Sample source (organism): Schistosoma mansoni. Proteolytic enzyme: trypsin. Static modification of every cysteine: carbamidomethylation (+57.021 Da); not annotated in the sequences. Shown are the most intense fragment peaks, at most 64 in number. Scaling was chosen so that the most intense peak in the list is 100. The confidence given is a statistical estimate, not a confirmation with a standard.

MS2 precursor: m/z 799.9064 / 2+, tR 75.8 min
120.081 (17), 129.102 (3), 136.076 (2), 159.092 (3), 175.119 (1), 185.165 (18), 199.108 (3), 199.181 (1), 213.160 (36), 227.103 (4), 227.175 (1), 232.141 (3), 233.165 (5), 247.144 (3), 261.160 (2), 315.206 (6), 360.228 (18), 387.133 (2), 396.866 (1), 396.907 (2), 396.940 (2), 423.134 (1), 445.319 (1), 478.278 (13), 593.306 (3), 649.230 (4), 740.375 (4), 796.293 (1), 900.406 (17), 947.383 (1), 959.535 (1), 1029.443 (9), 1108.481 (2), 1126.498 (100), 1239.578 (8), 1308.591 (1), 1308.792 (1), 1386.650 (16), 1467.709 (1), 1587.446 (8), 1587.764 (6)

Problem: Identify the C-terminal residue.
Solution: R, that is, arginine.

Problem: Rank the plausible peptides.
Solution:
1) IVFLPECFDFVGR 99%

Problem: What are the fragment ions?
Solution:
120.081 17 immonium F
129.102 3 none
136.076 2 none
159.092 3 none
175.119 1 y1
185.165 18 a2
199.108 3 internal PE-CO
199.181 1 none
213.160 36 b2
227.103 4 internal PE
227.175 1 none
232.141 3 y2
233.165 5 internal FL-CO
247.144 3 internal VF
261.160 2 internal FL
315.206 6 none
360.228 18 b3
387.133 2 internal PEC
396.866 1 none
396.907 2 none
396.940 2 none
423.134 1 internal CFD
445.319 1 none
478.278 13 y4
593.306 3 y5
649.230 4 internal PECFD
740.375 4 y6
796.293 1 internal PECFDF
900.406 17 y7
947.383 1 none
959.535 1 none
1029.443 9 y8
1108.481 2 y9-H2O
1126.498 100 y9
1239.578 8 y10
1308.591 1 none
1308.792 1 none
1386.650 16 y11
1467.709 1 y12-H2O
1587.446 8 none
1587.764 6 none

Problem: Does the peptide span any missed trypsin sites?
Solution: Missed cleavages: none.

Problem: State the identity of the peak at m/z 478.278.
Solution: m/z 478.278 is identified as y4, representing the last 4 residues (FVGR), charge 1+.

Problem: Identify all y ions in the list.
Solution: y1, y2, y4, y5, y6, y7, y8, y9, y10 and y11.

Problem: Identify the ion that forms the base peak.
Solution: The ion y9 accounts for m/z 1126.498: the last 9 residues (PECFDFVGR), charge 1+.